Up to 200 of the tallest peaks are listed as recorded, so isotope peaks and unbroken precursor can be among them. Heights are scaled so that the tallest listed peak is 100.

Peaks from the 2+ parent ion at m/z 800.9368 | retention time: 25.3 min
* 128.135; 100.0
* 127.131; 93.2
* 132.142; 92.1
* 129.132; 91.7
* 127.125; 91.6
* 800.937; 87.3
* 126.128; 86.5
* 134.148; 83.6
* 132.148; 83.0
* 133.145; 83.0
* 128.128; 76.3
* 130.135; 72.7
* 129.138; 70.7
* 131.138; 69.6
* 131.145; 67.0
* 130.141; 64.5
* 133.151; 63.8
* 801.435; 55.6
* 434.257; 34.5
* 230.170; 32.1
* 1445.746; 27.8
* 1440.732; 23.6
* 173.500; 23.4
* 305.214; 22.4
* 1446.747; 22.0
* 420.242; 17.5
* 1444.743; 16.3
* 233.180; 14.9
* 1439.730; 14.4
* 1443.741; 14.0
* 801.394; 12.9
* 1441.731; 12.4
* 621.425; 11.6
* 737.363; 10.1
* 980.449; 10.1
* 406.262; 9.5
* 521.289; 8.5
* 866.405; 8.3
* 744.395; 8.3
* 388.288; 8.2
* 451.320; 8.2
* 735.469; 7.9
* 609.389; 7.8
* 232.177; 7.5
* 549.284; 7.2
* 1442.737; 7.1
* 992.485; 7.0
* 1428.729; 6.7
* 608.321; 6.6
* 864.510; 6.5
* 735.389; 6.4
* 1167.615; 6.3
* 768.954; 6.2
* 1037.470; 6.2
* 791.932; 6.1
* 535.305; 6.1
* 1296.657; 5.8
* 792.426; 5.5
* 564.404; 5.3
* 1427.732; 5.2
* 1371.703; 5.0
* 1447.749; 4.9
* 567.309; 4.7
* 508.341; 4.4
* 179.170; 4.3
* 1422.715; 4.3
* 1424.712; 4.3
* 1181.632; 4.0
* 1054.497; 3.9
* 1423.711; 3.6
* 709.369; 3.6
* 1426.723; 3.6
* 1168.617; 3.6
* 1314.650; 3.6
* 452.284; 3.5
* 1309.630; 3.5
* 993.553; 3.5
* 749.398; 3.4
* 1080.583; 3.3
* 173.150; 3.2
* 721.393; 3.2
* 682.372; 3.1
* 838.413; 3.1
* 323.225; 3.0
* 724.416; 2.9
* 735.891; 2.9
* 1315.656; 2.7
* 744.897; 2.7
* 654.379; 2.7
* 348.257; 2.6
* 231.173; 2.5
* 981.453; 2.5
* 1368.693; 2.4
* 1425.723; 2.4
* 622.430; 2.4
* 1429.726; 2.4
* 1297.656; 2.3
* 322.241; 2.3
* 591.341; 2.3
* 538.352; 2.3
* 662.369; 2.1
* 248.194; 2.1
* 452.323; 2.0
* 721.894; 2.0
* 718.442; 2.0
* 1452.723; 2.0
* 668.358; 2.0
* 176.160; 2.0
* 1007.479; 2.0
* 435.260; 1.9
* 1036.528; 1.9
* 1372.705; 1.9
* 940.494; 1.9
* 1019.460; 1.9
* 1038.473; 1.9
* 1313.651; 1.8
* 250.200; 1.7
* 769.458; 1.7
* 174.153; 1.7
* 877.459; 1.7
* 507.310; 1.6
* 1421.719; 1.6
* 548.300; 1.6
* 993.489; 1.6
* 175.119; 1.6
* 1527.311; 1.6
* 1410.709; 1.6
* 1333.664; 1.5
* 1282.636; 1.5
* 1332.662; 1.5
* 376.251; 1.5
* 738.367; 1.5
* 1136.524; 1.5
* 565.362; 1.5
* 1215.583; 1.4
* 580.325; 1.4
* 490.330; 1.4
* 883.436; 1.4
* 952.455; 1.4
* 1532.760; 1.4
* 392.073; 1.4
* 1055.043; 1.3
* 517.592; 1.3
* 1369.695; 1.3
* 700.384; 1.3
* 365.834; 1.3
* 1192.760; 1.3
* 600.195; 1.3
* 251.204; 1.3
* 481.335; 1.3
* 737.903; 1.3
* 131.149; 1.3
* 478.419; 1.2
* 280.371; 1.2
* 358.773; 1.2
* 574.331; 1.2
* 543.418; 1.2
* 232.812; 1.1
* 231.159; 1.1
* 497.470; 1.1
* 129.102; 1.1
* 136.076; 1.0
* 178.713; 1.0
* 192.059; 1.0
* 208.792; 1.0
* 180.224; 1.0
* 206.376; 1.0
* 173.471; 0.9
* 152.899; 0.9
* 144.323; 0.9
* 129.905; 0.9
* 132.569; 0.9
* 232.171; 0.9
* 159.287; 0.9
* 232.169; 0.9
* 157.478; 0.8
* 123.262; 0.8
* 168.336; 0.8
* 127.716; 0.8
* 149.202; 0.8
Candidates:
1) (+304.21)-ESSEENGK(+304.21)L	0.99
Theoretical neutral mass: 1599.8601 Da
Error: -0.7 ppm
Intensity explained: 76%
Bonds covered: 8 of 8
What each peak is: [(564.404, "y2"), (621.425, "y3"), (735.469, "y4"), (864.510, "y5"), (993.553, "y6"), (1080.583, "y7"), (1167.615, "y8"), (434.257, "b1"), (521.289, "b2"), (608.321, "b3"), (737.363, "b4"), (866.405, "b5"), (980.449, "b6"), (1037.470, "b7"), (735.389, "b8 2+"), (718.442, "y4-NH3"), (1019.460, "b7-H2O"), (406.262, "a1"), (580.325, "a3"), (709.369, "a4"), (838.413, "a5"), (952.455, "a6"), (791.932, "precursor-H2O 2+"), (800.937, "precursor 2+"), (305.214, "whole tag"), (126.128, "tag reporter"), (127.125, "tag reporter"), (127.131, "tag reporter"), (128.128, "tag reporter"), (128.135, "tag reporter"), (129.132, "tag reporter"), (129.138, "tag reporter"), (130.135, "tag reporter"), (130.141, "tag reporter"), (131.138, "tag reporter"), (131.145, "tag reporter"), (131.149, "tag reporter"), (132.142, "tag reporter"), (132.148, "tag reporter"), (133.145, "tag reporter"), (133.151, "tag reporter"), (134.148, "tag reporter"), (435.260, "b1 isotope"), (622.430, "y3 isotope"), (735.891, "b8 2+ isotope"), (738.367, "b4 isotope"), (792.426, "precursor-H2O 2+ isotope"), (801.435, "precursor 2+ isotope"), (981.453, "b6 isotope"), (1038.473, "b7 isotope"), (1168.617, "y8 isotope")]

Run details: Sampled organism(s): Rattus norvegicus. Sample conditions: material: whole brain. Digestion enzyme: trypsin. The instrument was Orbitrap Fusion, and the fragmentation method was HCD.